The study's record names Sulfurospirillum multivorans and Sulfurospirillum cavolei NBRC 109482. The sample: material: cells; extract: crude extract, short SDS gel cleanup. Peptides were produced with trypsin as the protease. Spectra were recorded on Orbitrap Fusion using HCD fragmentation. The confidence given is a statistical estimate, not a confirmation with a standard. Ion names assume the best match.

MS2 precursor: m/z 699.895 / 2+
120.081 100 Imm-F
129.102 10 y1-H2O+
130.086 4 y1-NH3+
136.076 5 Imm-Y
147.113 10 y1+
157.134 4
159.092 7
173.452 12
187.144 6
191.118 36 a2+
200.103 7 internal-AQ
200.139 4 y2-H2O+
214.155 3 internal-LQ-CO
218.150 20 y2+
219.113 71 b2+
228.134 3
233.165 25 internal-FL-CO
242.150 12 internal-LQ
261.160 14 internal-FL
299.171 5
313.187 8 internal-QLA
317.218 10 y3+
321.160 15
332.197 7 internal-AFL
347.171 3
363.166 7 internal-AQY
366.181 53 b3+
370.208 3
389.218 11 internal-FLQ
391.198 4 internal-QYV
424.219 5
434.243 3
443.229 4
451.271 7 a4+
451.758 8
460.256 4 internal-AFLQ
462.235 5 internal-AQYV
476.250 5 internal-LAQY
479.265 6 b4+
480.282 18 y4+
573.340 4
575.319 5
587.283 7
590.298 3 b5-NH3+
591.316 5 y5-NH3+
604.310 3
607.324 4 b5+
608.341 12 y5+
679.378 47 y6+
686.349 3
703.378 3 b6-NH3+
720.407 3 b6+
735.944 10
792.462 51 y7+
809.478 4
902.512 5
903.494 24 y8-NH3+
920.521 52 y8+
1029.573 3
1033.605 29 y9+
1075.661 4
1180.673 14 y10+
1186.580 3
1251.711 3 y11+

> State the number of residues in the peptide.
A total of 12 residues.

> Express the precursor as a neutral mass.
1397.775 Da, the result of (m/z minus 1.00728) times 2.

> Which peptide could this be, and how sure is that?
FAFLQLAQYVAK
Confidence: secure, 99%

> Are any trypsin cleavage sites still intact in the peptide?
None were missed.

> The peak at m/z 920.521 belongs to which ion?
m/z 920.521 is y8+: the last 8 residues (QLAQYVAK), charge 1+.

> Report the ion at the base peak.
Identity of m/z 120.081: Imm-F - the immonium ion of phenylalanine.

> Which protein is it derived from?
TerB family tellurite resistance protein (SMUL_1419, A0AA86AKX7, Sulfurospirillum multivorans), residues 12 to 23.